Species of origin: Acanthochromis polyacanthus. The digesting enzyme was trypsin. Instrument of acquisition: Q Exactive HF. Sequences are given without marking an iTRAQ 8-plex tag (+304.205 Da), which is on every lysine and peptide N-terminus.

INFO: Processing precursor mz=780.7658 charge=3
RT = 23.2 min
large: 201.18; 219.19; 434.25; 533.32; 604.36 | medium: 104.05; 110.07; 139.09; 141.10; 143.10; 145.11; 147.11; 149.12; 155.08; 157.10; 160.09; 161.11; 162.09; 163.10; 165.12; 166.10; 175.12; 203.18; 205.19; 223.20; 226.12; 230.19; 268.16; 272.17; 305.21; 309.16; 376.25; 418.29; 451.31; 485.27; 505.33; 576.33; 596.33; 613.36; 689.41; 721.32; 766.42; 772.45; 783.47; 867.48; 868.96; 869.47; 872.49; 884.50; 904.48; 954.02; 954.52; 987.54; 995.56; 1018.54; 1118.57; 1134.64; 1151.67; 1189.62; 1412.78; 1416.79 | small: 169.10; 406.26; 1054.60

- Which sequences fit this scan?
    EVAPAGTGMAPGLTGIAGGRPR [high, 99%]

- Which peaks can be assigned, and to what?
  175.12 (y1+); 272.17 (y2+); 613.36 (y6+); 783.47 (y8+); 884.50 (y9+); 1054.60 (y11+); 1151.67 (y12+); 576.33 (y12++); 868.96 (y19++); 904.48 (y20++); 954.02 (y21++); 434.25 (b1+); 533.32 (b2+); 604.36 (b3+); 772.45 (b5+); 987.54 (b8+); 1118.57 (b9+); 1189.62 (b10+); 596.33 (y6-NH3+); 766.42 (y8-NH3+); 867.48 (y9-NH3+); 1134.64 (y12-NH3+); 406.26 (a1+); 505.33 (a2+); 141.10 (internal AP-CO); 155.08 (internal PG); 169.10 (internal AP); 226.12 (internal PAG); 268.16 (internal VAP); 104.05 (immonium M); 305.21 (whole tag); 869.47 (y19++ isotope); 954.52 (y21++ isotope)

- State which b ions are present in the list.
  b1, b2, b3, b5, b8, b9 and b10.

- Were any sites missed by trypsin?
  Zero.

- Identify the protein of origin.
  Si:ch73-132f6.5 (A0A3Q1GE46), residues 438 to 459.

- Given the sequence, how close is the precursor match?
  Against the calculated m/z of 780.7635, the error is +3.0 ppm.